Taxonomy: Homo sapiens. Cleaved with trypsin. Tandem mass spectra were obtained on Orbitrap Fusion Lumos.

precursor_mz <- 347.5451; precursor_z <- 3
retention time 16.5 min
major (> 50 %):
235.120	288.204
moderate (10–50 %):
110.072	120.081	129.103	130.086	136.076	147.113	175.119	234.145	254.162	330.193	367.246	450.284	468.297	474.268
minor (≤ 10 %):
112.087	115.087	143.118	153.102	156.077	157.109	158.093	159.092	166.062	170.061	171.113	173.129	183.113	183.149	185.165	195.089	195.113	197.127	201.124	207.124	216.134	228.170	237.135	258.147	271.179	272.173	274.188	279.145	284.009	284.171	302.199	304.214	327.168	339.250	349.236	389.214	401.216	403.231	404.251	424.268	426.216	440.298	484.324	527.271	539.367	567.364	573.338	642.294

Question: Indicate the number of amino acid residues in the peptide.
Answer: 9 residues.

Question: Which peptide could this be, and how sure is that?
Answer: RPLTVADIR, high, 99%

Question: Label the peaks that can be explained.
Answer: imm. R-NH3 at 112.087 | y1-H2O at 157.109 | y1-NH3 at 158.093 | y1 at 175.119 | b2-NH3 at 237.135 | b2 at 254.162 | y2-NH3 at 271.179 | y2 at 288.204 | a3 at 339.250 | b3-H2O at 349.236 | b3 at 367.246 | y3 at 403.231 | a4 at 440.298 | b4-H2O at 450.284 | b4 at 468.297 | y4 at 474.268 | a5 at 539.367 | b5 at 567.364 | y5 at 573.338

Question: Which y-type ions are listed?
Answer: y1, y2, y3, y4 and y5.

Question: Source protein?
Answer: Cilia- and flagella-associated protein 77 (CFAP77, Q6ZQR2), residues 34 to 42.

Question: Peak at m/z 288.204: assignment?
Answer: That's y2 at m/z 288.204, in other words the last 2 residues (IR), charge 1+.

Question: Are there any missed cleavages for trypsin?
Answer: No site was missed.